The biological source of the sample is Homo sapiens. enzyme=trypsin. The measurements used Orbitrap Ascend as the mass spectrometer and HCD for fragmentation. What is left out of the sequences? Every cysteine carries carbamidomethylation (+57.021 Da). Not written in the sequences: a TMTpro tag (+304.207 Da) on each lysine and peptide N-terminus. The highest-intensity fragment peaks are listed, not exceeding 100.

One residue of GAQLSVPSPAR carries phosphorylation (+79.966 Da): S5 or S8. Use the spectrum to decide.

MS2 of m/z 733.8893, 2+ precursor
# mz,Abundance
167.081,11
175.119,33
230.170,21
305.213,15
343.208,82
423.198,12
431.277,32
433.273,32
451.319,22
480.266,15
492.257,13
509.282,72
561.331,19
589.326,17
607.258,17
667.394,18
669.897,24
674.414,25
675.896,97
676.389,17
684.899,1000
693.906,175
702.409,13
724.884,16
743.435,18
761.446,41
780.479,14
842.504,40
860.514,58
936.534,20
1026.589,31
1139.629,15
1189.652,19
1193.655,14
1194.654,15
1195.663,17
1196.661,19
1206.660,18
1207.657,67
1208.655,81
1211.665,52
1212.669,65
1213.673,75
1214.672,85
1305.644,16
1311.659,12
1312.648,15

S8 is the site: GAQLSVPS[Phospho]PAR. A fit to y5 at 607.258, b5 at 761.446 and b6 at 860.514 is obtained with S8 and not with S5.

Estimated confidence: near certain
Annotated peaks: 684.899 = prec-H3PO4++; 343.208 = y3; 509.282 = y5-H3PO4; 860.514 = b6; 761.446 = b5; 842.504 = b6-H2O; 175.119 = y1; 433.273 = b2; 1026.589 = b8-H3PO4; 674.414 = b4; 561.331 = b3; 743.435 = b5-H2O; 607.258 = y5; 724.884 = prec-H2O++; 305.213 = cleaved tag